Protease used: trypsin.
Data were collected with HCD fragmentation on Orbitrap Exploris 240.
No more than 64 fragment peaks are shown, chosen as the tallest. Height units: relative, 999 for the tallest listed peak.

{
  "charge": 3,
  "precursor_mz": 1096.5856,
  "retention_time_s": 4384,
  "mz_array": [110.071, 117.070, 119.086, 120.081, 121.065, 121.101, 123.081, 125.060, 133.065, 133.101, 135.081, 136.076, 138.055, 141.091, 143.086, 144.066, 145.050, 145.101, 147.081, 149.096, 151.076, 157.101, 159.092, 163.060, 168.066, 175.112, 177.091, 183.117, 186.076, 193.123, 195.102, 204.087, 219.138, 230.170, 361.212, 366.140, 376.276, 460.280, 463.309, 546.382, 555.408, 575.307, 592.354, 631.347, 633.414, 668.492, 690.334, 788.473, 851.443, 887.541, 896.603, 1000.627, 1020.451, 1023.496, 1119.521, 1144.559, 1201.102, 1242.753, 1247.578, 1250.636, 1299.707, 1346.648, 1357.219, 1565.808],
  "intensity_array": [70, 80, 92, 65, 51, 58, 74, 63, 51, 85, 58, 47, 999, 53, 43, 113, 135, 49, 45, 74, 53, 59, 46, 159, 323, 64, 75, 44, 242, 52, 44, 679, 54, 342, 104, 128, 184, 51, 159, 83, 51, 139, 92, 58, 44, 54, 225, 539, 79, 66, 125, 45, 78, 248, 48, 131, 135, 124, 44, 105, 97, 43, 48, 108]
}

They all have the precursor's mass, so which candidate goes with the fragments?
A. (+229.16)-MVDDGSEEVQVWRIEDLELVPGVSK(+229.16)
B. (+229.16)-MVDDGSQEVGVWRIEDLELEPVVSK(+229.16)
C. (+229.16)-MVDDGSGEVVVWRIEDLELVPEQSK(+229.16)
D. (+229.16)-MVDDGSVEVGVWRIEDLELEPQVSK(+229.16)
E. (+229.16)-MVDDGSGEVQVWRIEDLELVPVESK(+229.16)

E, which is (+229.16)-MVDDGSGEVQVWRIEDLELVPVESK(+229.16).

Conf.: secure, 99%
Ion assignments: 376.276: y1 | 463.309: y2 | 592.354: y3 | 788.473: y5 | 887.541: y6 | 1000.627: y7 | 1242.753: y9 | 1299.707: y21^2+ | 1357.219: y22^2+ | 361.212: b1 | 460.280: b2 | 575.307: b3 | 690.334: b4 | 1020.451: b8 | 1119.521: b9 | 1247.578: b10 | 1346.648: b11 | 1023.496: b16^2+ | 1144.559: b18^2+ | 1201.102: b19^2+ | 1250.636: b20^2+ | 159.092: W immonium | 230.170: cleaved tag